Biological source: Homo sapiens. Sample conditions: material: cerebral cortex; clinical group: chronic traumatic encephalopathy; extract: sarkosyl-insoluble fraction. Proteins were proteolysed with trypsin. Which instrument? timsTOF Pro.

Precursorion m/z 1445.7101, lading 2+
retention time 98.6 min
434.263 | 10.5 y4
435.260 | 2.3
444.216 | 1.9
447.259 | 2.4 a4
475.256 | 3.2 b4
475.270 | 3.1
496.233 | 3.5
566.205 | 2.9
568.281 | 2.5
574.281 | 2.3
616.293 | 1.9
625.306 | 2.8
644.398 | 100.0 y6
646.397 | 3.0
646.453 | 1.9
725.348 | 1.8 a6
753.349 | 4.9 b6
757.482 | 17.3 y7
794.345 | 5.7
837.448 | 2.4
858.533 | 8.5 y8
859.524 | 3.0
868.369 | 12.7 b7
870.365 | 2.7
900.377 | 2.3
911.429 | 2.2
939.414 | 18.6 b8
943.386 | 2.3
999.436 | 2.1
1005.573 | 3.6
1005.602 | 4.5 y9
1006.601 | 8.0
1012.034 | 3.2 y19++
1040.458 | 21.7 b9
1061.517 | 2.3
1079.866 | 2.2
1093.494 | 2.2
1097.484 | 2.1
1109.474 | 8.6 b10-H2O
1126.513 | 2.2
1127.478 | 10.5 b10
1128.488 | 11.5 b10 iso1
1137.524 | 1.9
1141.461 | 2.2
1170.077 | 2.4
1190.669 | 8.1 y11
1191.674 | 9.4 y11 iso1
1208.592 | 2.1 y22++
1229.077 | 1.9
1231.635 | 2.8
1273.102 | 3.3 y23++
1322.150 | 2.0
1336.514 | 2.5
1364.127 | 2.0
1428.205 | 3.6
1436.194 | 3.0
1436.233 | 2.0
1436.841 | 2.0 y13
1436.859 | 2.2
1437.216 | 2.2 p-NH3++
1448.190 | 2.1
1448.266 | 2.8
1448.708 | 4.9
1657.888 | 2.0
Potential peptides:
* FVVEDYDATSPN(deam)DFVGQFTLPLSSLK - 0.60
* FVVEDYDATSPNDFVGQFTLPLSSLK picked at isotope +1 - 0.30
* FVVEDYDATSPNDFVGQ(deam)FTLPLSSLK - 0.10
From protein: 1-phosphatidylinositol 4,5-bisphosphate phosphodiesterase delta-3 (PLCD3, Q8N3E9)
Residues: 734-759
Organism: Homo sapiens
Observed mass: 2889.406 Da